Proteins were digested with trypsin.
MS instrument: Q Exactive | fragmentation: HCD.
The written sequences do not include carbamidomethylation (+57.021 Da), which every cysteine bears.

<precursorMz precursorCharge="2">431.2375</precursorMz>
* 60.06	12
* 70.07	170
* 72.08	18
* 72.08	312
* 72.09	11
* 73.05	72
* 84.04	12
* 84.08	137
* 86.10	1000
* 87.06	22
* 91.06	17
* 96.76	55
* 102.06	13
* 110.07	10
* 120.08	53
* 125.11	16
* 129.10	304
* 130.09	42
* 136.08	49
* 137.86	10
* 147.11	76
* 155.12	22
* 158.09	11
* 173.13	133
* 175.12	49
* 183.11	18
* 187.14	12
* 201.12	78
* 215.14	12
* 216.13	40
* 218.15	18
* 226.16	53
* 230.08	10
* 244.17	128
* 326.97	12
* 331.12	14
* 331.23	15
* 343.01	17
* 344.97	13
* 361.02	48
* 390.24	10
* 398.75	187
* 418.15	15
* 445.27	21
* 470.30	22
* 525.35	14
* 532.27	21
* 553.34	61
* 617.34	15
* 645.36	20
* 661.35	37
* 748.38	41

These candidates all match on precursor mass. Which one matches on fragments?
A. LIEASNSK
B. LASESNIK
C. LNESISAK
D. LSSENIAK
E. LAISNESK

The answer is LSSENIAK, option D.

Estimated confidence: almost certain
Peak assignments: 84.04 imm. E-H2O | 84.08 imm. K-NH3 | 86.10 imm. L/I | 87.06 imm. N | 102.06 imm. E | 129.10 y1-H2O | 130.09 y1-NH3 | 147.11 y1 | 173.13 a2 | 183.11 b2-H2O | 201.12 b2 | 218.15 y2 | 331.12 SEN internal | 331.23 y3 | 418.15 SSEN internal | 445.27 y4 | 661.35 y6 | 748.38 y7